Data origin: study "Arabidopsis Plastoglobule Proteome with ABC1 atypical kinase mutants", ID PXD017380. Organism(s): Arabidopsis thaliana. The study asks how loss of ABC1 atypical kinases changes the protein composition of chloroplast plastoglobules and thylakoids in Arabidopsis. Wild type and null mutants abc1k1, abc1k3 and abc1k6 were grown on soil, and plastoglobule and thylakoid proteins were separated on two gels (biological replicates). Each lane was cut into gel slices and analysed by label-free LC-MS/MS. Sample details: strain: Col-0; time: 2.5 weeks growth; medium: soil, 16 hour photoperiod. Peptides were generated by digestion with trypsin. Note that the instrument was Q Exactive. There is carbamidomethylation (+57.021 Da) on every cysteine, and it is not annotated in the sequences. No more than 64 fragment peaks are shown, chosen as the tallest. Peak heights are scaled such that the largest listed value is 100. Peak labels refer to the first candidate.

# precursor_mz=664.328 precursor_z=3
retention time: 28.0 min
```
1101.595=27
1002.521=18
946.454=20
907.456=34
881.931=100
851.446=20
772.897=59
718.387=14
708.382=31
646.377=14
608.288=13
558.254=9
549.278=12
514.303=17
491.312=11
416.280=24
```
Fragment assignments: 772.90 (y14++) | 881.93 (y16++ +AM(ox)) | 946.45 (y17++ +E) | 491.31 (y9-H2O++)
Likeliest peptide: VEAM(ox)EDGEDEKNIVIVGK
ID confidence: 0.90
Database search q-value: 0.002
Precursor neutral mass: 1989.962 Da